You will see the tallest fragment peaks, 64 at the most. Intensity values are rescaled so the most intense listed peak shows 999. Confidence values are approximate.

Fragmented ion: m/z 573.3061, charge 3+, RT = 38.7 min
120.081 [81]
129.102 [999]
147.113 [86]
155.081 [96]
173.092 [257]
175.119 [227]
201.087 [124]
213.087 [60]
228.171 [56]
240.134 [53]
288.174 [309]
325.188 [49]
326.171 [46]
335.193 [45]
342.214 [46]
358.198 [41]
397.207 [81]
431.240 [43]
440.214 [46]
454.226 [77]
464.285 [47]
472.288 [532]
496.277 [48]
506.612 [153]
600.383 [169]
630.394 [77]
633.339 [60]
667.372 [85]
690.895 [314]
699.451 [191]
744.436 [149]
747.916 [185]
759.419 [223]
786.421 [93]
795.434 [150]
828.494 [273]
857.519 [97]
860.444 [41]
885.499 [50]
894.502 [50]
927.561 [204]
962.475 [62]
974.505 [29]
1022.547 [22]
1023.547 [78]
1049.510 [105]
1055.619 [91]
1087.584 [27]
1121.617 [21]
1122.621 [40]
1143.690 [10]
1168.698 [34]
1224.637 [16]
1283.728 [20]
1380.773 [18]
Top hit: AEPPVHLNGAVHVSYK
Reliability: 0.99
PTMs: none; Elemental formula: C78H120N22O22; Explained intensity: 33%; Backbone bonds with an ion: 8 of 15; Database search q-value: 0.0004; Species: Mus musculus; Order taken from the database: A1-E2, P3-V5, N8-V11, S14-Y15
Fragment annotation:
120.081 [81] (n/a)
129.102 [999] (y1-H2O)
147.113 [86] (y1)
155.081 [96] (n/a)
173.092 [257] (a2)
175.119 [227] (n/a)
201.087 [124] (b2)
213.087 [60] (n/a)
228.171 [56] (n/a)
240.134 [53] (n/a)
288.174 [309] (n/a)
325.188 [49] (n/a)
326.171 [46] (n/a)
335.193 [45] (n/a)
342.214 [46] (n/a)
358.198 [41] (n/a)
397.207 [81] (y3)
431.240 [43] (n/a)
440.214 [46] (n/a)
454.226 [77] (n/a)
464.285 [47] (n/a)
472.288 [532] (n/a)
496.277 [48] (y4)
506.612 [153] (y14^3+)
600.383 [169] (n/a)
630.394 [77] (n/a)
633.339 [60] (y5)
667.372 [85] (n/a)
690.895 [314] (n/a)
699.451 [191] (n/a)
744.436 [149] (n/a)
747.916 [185] (n/a)
759.419 [223] (y14^2+)
786.421 [93] (y7-NH3)
795.434 [150] (n/a)
828.494 [273] (n/a)
857.519 [97] (n/a)
860.444 [41] (n/a)
885.499 [50] (n/a)
894.502 [50] (n/a)
927.561 [204] (n/a)
962.475 [62] (n/a)
974.505 [29] (y9)
1022.547 [22] (n/a)
1023.547 [78] (n/a)
1049.510 [105] (n/a)
1055.619 [91] (n/a)
1087.584 [27] (y10)
1121.617 [21] (n/a)
1122.621 [40] (n/a)
1143.690 [10] (n/a)
1168.698 [34] (n/a)
1224.637 [16] (y11)
1283.728 [20] (n/a)
1380.773 [18] (n/a)

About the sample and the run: Species of origin: Mus musculus. Conditions of this sample: material: nuclear extract; extract: GFP-trap immunoprecipitate. Digestion protease: trypsin. Setup: Q Exactive HF-X, HCD.